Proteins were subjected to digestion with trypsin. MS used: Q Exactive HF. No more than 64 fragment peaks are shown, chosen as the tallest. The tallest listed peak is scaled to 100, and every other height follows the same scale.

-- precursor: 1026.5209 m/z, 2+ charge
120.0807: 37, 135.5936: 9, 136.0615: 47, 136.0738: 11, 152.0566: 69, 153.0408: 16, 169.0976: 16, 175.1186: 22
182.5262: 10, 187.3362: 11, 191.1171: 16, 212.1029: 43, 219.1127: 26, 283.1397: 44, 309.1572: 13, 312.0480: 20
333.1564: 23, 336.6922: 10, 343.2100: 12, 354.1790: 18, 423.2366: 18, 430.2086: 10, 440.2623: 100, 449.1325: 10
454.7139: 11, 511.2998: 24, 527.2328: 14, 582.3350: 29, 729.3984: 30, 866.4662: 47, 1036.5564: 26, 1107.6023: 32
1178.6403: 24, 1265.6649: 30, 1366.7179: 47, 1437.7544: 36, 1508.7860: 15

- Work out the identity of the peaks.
  175.12 [y_1], 343.21 [y_3], 440.26 [y_4], 511.30 [y_5], 582.34 [y_6], 729.40 [y_7], 866.47 [y_8], 1036.56 [y_10], 1107.60 [y_11], 1178.64 [y_12], 1265.66 [y_13], 1366.72 [y_14], 1437.75 [y_15], 1508.79 [y_16], 219.11 [b_2], 333.16 [b_3], 430.21 [b_4], 423.24 [y_4-NH3], 527.23 [b_5-NH3], 191.12 [a_2], 169.10 [AP internal], 212.10 [NP internal], 283.14 [ANP internal], 354.18 [PNAA internal], 120.08 [F immonium]

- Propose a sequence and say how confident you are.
  FANPNAATSAAGIHFAAPPAR
Match probability: 99%